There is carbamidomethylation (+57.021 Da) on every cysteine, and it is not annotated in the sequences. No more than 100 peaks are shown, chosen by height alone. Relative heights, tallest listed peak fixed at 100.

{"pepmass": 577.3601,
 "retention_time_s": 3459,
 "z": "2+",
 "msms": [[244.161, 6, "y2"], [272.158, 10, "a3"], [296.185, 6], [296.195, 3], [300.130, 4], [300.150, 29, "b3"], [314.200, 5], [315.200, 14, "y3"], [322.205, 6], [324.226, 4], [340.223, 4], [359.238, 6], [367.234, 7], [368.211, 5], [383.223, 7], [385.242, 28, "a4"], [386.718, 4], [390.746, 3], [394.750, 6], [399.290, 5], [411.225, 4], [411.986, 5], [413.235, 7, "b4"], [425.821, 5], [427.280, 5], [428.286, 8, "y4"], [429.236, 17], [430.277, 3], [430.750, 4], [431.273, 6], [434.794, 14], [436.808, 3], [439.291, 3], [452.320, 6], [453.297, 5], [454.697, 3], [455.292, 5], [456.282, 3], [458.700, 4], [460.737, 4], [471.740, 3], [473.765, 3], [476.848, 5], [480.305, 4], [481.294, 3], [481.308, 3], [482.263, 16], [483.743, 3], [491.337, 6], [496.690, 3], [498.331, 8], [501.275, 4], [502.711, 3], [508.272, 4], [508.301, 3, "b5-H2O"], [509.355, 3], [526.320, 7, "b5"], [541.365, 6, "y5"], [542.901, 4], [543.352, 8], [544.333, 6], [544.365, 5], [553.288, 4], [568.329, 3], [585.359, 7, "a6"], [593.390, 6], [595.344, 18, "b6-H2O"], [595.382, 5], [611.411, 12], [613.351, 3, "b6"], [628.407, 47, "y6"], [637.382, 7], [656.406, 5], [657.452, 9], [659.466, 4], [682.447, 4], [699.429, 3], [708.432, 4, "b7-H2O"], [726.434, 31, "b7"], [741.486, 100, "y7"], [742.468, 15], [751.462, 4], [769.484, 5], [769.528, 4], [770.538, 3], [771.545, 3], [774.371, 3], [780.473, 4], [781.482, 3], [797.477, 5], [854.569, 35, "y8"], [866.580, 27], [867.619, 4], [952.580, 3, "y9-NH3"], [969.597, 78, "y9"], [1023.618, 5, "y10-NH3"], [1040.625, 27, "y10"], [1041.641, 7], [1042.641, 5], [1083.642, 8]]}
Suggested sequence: LADILSLLAPK
Probability correct: 99%
PTMs: none | Calculated mass: 1152.7118 Da | Matched intensity: 52% | Bond coverage: 9 of 10 | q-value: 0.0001 | Protein: Methyltransferase (CCNA_02199, A0A0H3C9T1) | Residues: 173-183 | Neutral mass: 1152.706 Da | Residues whose order the peaks leave open: P10-K11
Probable second peptide in the scan: ATLPLLLAIAR/2 at m/z 576.38, with y3 359.238, b4 383.223, y4 430.277, y7 769.528, y8 866.580

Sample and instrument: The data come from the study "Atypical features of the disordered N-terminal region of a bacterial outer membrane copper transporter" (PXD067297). Sample organism: Caulobacter vibrioides NA1000. The sample: strain: NA1000; medium: PYE. The proteins had been digested by trypsin. The instrument was timsTOF Pro.